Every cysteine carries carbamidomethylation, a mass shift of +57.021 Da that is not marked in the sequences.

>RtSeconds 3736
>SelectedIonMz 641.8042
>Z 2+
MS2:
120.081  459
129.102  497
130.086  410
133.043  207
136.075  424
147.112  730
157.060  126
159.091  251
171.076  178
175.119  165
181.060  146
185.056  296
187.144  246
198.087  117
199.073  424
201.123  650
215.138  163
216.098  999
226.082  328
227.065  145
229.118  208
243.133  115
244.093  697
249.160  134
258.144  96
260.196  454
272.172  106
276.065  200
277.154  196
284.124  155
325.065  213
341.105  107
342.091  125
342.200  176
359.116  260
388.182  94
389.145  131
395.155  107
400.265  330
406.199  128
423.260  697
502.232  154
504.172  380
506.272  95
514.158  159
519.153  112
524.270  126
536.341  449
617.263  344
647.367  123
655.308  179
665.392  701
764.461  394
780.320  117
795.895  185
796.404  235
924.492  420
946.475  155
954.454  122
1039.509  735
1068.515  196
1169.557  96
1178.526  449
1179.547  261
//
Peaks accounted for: 147.112 -> y1 +K, 260.196 -> y2 +I, 423.260 -> y3 +Y, 536.341 -> y4 +I, 665.392 -> y5 +E, 764.461 -> y6 +V, 924.492 -> y7 +C, 1039.509 -> y8 +D, 244.093 -> b2 +NE, 359.116 -> b3 +D, 519.153 -> b4 +C, 129.102 -> y1-H2O, 130.086 -> y1-NH3, 647.367 -> y5-H2O, 226.082 -> b2-H2O, 227.065 -> b2-NH3, 341.105 -> b3-H2O, 342.091 -> b3-NH3, 216.098 -> a2, 201.123 -> internal-VE-CO, 215.138 -> internal-EI-CO, 229.118 -> internal-VE, 243.133 -> internal-EI, 249.160 -> internal-IY-CO, 276.065 -> internal-DC, 277.154 -> internal-IY, 342.200 -> internal-VEI, 406.199 -> internal-EIY, 502.232 -> internal-CVEI, 504.172 -> internal-EDCV, 133.043 -> imm. C(cam), 136.075 -> imm. Y
Candidates, best first: {"NEDCVEIYIK": "confident"}
Molecular formula: C55H87N13O20S
Monoisotopic mass: 1281.5911 Da
Share of listed intensity explained: 64%
Bonds covered: 8 of 9
Species: Homo sapiens
Precursor neutral mass: 1281.594 Da
Residues the ladder does not order: N1-E2

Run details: The sample analysed here came from Homo sapiens. The sample: material: L-PRF conditioned medium; extract: conditioned medium, 3 kDa ultrafiltration. The peptides come from proteins digested with trypsin. Peptides were fragmented with HCD and the spectra were recorded on LTQ Orbitrap Elite.